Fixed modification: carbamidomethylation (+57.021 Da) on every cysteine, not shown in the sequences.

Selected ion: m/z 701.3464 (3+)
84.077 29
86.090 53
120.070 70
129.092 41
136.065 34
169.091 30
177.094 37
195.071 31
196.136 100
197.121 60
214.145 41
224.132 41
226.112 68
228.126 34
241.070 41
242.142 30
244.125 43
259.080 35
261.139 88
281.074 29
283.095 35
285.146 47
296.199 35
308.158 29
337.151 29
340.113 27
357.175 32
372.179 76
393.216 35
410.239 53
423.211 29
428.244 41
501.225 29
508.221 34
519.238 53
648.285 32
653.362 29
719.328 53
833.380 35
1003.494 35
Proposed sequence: QLVSPAGNQGFGLNAEEENK (prob. 90%)
Modifications: none
Formula: C89H140N26O33
Monoisotopic mass: 2101.0076 Da
Precursor neutral mass: 2101.017 Da
Order not shown by the fragments: Q1-S4, P5-G7, N8-N14, E17-K20
Peaks accounted for:
y2-NH3 244.125
b4-H2O 410.239
b4 428.244
y4-H2O 501.225
y4 519.238
y5 648.285
b7 653.362
y6 719.328

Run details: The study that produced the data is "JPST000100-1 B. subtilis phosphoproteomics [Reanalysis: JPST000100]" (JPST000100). The sample derives from Bacillus subtilis. Experimental condition: extract: phosphopeptide enrichment. Proteolysis: trypsin. Instrument | TripleTOF 5600.